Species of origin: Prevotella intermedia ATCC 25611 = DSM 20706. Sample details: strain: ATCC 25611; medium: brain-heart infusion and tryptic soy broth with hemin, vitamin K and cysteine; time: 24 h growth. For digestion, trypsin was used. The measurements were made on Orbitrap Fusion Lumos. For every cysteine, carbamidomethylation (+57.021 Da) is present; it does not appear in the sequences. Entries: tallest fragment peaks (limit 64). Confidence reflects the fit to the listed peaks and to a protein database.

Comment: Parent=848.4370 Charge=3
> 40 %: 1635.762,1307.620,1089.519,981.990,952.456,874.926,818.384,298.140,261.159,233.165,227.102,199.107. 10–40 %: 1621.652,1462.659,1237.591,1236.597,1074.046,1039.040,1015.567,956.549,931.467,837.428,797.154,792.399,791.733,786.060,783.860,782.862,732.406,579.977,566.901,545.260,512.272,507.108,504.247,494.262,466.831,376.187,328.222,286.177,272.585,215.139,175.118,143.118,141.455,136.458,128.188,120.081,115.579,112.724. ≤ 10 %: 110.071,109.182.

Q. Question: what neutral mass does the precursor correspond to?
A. 2542.289 Da. Working: subtract the proton mass 1.00728 from the m/z, then multiply by 3.

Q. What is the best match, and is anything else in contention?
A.
1. VAPEALTLLAQEAFHDCEFLLR (prob. 99%)

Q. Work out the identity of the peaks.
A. {"y1": 175.12, "y6": 837.43, "y7": 952.46, "y8": 1089.52, "y8(2+)": 545.26, "y10": 1307.62, "y12(2+)": 782.86, "y13": 1635.76, "y13(2+)": 818.38, "y14(2+)": 874.93, "y15(2+)": 931.47, "y16(2+)": 981.99, "y18(2+)": 1074.05, "y20(3+)": 791.73, "a2": 143.12, "int(PE-28)": 199.11, "int(LT)": 215.14, "int(PE)": 227.10, "int(FL-28)": 233.17, "int(FL)": 261.16, "int(ALT)": 286.18, "int(APE)": 298.14, "int(LTL)": 328.22, "int(PEALT)": 512.27, "Imm-H": 110.07, "Imm-F": 120.08}